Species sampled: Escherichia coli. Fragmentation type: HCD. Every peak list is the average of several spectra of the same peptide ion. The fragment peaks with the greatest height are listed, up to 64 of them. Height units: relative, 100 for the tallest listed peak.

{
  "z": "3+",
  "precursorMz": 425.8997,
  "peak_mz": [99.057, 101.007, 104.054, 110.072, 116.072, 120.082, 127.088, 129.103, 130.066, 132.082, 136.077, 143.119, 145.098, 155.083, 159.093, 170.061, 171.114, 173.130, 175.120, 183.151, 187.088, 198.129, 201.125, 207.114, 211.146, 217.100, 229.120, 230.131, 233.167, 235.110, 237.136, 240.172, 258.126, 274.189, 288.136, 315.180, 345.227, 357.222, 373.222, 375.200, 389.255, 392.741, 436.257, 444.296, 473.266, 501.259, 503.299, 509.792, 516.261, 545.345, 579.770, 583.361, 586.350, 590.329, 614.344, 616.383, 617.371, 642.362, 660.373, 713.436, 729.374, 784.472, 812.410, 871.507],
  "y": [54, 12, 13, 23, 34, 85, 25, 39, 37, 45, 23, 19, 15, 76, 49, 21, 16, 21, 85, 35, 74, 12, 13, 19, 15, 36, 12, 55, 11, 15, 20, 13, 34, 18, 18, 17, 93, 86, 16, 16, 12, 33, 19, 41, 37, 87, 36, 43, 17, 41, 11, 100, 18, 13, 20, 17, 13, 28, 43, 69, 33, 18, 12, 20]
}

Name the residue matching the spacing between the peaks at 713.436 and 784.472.
Gap 71.036: alanine (A), residue mass 71.037.

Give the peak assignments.
immonium F 120.082, immonium W 159.093, y1 175.120, a2 230.131, b2 258.126, y6 2+ 357.222, y3 375.200, y7 2+ 392.741, y8 2+ 436.257, y4 503.299, y9 2+ 509.792, y5 616.383, y6 713.436, y7 784.472, y8 871.507

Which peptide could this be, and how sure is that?
AWFSAPIKAER
Assignment confidence: confident
Alternative assignments: none in contention

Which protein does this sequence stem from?
Lipopolysaccharide heptosyltransferase 1 (waaC, P24173), residues 65 to 75.

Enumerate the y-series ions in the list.
y1, y3, y4, y5, y6, y7, y8 and y9.